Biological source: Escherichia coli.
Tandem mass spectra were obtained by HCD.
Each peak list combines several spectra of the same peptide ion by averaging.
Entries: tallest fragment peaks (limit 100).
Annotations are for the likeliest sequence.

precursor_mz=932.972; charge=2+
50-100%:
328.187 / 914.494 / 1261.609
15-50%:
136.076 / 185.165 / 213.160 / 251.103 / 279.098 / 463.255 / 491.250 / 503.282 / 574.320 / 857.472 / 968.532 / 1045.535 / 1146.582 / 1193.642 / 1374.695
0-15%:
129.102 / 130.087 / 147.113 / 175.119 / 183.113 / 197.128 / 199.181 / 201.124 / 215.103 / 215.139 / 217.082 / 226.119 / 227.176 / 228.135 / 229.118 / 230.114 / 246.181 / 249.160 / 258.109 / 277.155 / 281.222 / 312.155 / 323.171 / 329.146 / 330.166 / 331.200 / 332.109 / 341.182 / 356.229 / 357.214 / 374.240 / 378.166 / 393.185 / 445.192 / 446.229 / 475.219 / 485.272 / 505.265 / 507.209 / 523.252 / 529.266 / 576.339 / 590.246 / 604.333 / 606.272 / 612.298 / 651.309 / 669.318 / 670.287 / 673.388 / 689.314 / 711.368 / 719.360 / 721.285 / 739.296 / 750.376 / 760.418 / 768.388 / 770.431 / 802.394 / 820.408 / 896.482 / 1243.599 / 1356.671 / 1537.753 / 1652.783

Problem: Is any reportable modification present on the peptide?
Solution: No, nothing to report.

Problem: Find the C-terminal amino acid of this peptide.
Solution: Lysine (K)

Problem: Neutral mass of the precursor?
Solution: Using (m/z − 1.00728) × 2, the mass is 1863.929 Da.

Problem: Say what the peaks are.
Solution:
147.113  y1
246.181  y2
374.240  y3
503.282  y4
574.320  y5
673.388  y6
760.418  y7
857.472  y8
914.494  y9
1045.535  y10
1146.582  y11
1261.609  y12
1374.695  y13
1537.753  y14
1652.783  y15
213.160  b2
328.187  b3
491.250  b4
604.333  b5
719.360  b6
820.408  b7
129.102  y1-H2O
130.087  y1-NH3
356.229  y3-H2O
357.214  y3-NH3
485.272  y4-H2O
896.482  y9-H2O
1243.599  y12-H2O
1356.671  y13-H2O
802.394  b7-H2O
185.165  a2
463.255  a4
576.339  a5
201.124  int LD-CO
215.103  int VD
217.082  int DT
228.135  int QV
229.118  int LD
230.114  int EQ-CO
249.160  int YL-CO
251.103  int DY-CO
258.109  int EQ
277.155  int YL
279.098  int DY
312.155  int LDT-H2O
329.146  int AEQ
330.166  int LDT
341.182  int GPSV
378.166  int VDY
507.209  int DYLD
612.298  int PSVAEQ
136.076  immonium Y

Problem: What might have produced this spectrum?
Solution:
- LVDYLDTMGPSVAEQVK (99%)